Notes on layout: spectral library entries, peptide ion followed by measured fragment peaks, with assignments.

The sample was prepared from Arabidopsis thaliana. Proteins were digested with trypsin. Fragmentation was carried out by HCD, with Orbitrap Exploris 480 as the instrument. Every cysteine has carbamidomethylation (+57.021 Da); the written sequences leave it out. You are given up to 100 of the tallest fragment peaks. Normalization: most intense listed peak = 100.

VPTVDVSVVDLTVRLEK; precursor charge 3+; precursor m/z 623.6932
973.565/100 = y8
745.455/71 = y6
1072.631/68 = y9
858.539/49 = y7
413.201/49 = internal PTVD
590.670/46 = y16+++
1258.730/46 = y11
736.918/41 = y13++
836.975/40 = y15++
199.107/40 = internal PT
173.128/40 = internal TV-CO
786.453/39 = y14++
171.112/36 = internal PT-CO
226.550/36
169.133/34 = a2
512.270/31 = b5
316.149/31 = internal TVD
680.358/30 = b7-H2O
197.128/29 = b2
147.112/29 = y1
187.107/27 = internal VS
644.407/26 = y5
629.870/25 = y11++
298.174/24 = b3
280.165/23 = b3-H2O
679.406/23 = y12++
201.124/23 = internal TV
215.102/23 = internal VD
581.290/22
181.097/22 = internal PT-H2O
383.192/21
698.372/21 = b7
429.773/21 = y7++
885.498/18 = y16++
1171.695/17 = y10
130.086/16 = y1-NH3
401.202/16 = internal VDVS
599.295/16
129.102/16 = y1-H2O
545.344/15 = y4
1472.822/14 = y13
536.819/13 = y9++
912.466/12
302.134/12 = internal DVS
779.431/11 = b8-H2O
842.475/10
797.438/10 = b8
284.124/10 = internal DVS-H2O
617.364/10
487.288/9 = y8++
159.113/9 = internal VS-CO
373.232/9 = y6++
133.043/8
120.081/8
586.352/8 = y10++
955.552/8 = y8-H2O
258.144/8 = y2-H2O
482.259/8
845.468/7
494.253/7 = b5-H2O
584.667/7
276.155/7 = y2
268.166/7 = internal VSV-H2O
611.335/7 = b6
841.979/7
1260.753/6
314.172/6 = internal VDV
827.467/6
1357.811/6 = y12
500.270/6
415.219/6 = internal TVDV
1112.636/6
484.244/6
286.174/6 = internal VSV
185.091/6
1011.539/6 = b10
387.224/5
1326.720/5
926.520/5
379.235/5 = b4-H2O
340.685/5
1054.624/5 = y9-H2O
812.956/5
585.341/5
389.240/5 = y3
140.118/5
183.113/4 = internal TV-H2O
798.463/4
727.450/4 = y6-H2O
221.130/4
295.102/4
380.231/4
126.054/4
169.116/4
413.262/4
389.129/4
699.365/4
157.097/4
211.143/4
944.554/4
Confidence: 0.99